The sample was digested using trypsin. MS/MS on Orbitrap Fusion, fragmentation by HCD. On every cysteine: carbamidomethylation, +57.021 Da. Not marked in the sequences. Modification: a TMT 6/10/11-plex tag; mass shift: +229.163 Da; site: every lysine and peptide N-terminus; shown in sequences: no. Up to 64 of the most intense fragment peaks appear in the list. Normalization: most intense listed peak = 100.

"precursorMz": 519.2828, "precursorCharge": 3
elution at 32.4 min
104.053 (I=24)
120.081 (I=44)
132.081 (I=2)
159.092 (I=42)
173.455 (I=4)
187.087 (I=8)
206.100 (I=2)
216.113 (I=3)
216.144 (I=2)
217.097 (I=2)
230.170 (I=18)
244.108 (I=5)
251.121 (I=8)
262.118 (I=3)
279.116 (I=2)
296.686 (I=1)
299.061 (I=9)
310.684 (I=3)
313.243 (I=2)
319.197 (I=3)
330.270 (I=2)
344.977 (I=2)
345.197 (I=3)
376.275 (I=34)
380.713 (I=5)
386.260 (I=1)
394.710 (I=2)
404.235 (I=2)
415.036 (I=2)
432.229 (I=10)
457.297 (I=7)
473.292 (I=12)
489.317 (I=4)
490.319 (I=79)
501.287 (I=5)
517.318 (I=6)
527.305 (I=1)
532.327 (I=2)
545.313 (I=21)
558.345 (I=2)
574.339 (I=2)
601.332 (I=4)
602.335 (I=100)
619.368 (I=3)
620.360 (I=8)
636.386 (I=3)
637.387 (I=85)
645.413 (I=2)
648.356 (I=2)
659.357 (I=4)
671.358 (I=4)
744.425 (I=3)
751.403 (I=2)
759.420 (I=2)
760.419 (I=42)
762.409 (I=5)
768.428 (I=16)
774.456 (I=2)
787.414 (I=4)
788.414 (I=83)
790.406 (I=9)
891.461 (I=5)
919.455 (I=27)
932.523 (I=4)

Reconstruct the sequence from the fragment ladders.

Precursor neutral mass is 1554.827 Da (m/z 519.2828, charge state 3+).

y series, reading in from the C-terminus, initial value water plus a proton (19.018):
y1 376.275: +357.257 = K(+229.16)
y2 490.319: +114.044 = N
y3 637.387: +147.068 = F
y4 768.428: +131.041 = M
Gap from the last y ion to MH+: 787.41 = a stretch of undetermined residues

Beginning at a proton (1.007), read the b ions from the N-terminus:
b1 345.197: +344.190 = D with the terminal +229.16
b2 432.229: +87.032 = S
b3 545.313: +113.084 = L/I
b4 602.335: +57.022 = G
b5 788.414: +186.079 = W
b6 919.455: +131.041 = M
From the last b ion to the whole peptide (MH+, less water): 618.37 = a stretch of undetermined residues

The spectrum matches DSLGWMFNK, whose calculated mass is 1554.827 Da. Caveat: nothing in these steps tells L from I.

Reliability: 0.99
What each peak is: {"imm(M)": 104.05, "imm(F)": 120.08, "imm(W)": 159.09, "int GW-CO": 216.11, "intact tag": 230.17, "int GW": 244.11, "int MF-CO": 251.12, "int FN": 262.12, "int MF": 279.12, "y3-NH3++": 310.68, "y3++": 319.20, "b1+": 345.20, "y1+": 376.28, "a2+": 404.24, "b2+": 432.23, "y2-NH3+": 473.29, "y2+": 490.32, "a3+": 517.32, "b3-H2O+": 527.31, "b3+": 545.31, "a4+": 574.34, "b4+": 602.34, "y3-NH3+": 620.36, "y3+": 637.39, "y4-NH3+": 751.40, "a5+": 760.42, "y4+": 768.43, "b5+": 788.41, "a6+": 891.46, "b6+": 919.46}